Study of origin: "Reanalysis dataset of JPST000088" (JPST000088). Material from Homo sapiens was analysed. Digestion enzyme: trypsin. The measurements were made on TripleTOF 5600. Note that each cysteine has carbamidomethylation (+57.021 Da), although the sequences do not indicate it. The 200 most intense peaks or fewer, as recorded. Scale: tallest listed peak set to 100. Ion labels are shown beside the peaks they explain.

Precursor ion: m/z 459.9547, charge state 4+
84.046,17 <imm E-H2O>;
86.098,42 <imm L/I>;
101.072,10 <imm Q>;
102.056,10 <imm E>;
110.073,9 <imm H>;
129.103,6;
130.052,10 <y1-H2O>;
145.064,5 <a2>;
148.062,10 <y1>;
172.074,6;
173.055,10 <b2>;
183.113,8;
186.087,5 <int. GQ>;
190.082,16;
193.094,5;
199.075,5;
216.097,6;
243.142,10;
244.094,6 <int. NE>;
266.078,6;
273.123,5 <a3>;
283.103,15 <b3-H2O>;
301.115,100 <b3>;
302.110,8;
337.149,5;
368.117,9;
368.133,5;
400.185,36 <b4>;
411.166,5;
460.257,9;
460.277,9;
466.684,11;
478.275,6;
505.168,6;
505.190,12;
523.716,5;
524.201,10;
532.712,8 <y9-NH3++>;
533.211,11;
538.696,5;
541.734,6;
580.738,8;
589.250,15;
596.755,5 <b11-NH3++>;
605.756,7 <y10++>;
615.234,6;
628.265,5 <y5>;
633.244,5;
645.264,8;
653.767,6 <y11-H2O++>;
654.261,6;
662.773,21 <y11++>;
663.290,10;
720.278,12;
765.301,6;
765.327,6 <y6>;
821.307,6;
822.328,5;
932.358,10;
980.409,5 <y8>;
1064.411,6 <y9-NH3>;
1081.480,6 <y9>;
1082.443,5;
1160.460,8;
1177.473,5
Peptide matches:
  DGQVINETSQHHDDLE, 99%
Mods: none | Formula: C74H113N23O32 | Calculated mass: 1835.7922 Da | Mass error: -1.4 ppm | Taxon: Homo sapiens | Residues the ladder does not order: D1-G2, S9-Q10, H12-L15